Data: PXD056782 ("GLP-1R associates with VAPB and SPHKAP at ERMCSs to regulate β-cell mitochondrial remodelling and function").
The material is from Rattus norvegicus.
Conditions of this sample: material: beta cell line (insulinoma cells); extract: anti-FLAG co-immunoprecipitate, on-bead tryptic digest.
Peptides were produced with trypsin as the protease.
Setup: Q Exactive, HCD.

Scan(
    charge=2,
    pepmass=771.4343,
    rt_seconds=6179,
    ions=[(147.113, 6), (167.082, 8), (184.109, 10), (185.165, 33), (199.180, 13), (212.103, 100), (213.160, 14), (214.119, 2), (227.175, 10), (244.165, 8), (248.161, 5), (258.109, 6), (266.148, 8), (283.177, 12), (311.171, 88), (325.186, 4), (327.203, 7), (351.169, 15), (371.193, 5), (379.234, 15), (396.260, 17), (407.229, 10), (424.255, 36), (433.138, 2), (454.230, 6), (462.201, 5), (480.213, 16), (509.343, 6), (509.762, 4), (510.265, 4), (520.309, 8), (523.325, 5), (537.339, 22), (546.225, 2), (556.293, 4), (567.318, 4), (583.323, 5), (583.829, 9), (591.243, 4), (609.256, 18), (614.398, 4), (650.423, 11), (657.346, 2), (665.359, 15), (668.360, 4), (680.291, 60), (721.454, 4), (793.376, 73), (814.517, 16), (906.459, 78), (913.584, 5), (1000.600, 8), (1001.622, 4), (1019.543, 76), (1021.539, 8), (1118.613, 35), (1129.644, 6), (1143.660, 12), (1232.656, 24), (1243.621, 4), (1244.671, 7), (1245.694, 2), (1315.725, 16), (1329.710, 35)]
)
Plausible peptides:
1. VLPNVLLIAEECTK (0.99)
Molecular formula: C69H120N16O21S | Matched intensity: 80% | Bonds covered: 12 of 13
Peaks accounted for: 147.113 [y1] | 184.109 [int(PN-28)] | 185.165 [a2] | 199.180 [int(LL-28)] | 212.103 [int(PN)] | 213.160 [b2] | 214.119 [int(NV)] | 227.175 [int(LL)] | 248.161 [y2] | 311.171 [int(PNV)] | 325.186 [int(LPN)] | 327.203 [int(NVL)] | 351.169 [y3] | 396.260 [a4] | 407.229 [b4-17] | 424.255 [b4] | 433.138 [int(AEEC)] | 462.201 [y4-18] | 480.213 [y4] | 523.325 [b5] | 537.339 [int(PNVLL)] | 591.243 [y5-18] | 609.256 [y5] | 650.423 [int(PNVLLI)] | 665.359 [y12^2+] | 680.291 [y6] | 793.376 [y7] | 906.459 [y8] | 1019.543 [y9] | 1118.613 [y10] | 1232.656 [y11] | 1329.710 [y12]